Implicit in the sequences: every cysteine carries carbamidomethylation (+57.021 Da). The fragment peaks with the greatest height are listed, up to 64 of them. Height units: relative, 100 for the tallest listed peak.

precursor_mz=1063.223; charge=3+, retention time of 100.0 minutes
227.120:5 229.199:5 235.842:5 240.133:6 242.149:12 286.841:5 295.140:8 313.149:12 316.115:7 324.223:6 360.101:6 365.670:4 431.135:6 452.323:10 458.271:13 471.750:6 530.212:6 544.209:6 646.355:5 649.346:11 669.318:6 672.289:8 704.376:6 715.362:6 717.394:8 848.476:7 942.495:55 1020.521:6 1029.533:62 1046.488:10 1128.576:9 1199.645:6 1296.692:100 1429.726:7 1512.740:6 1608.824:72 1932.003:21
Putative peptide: LQDDEAVDIEKPLLPSQPAVSPQASTPVSR (prob. 90%)
Modifications: none
Calculated monoisotopic mass: 3186.6408 Da
Backbone bonds with an ion: 10 of 29
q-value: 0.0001
Organism: Rattus norvegicus
Observed mass: 3186.647 Da
Assigned peaks:
y4 458.27
y6 646.36
y7 717.39
y9 942.50
y9^2 471.75
y10 1029.53
y12 1199.65
y13 1296.69
y16 1608.82
b2 242.15
b6 672.29
y14-NH3^2 704.38
internal PSQ-H2O 295.14
internal PSQ 313.15
internal DEA 316.12
internal DDE 360.10
internal KPLL 452.32

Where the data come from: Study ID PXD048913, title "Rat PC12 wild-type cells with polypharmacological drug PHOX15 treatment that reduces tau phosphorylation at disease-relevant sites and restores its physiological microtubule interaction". This sample is of Rattus norvegicus origin. enzyme=trypsin. The instrument in this experiment was Q Exactive.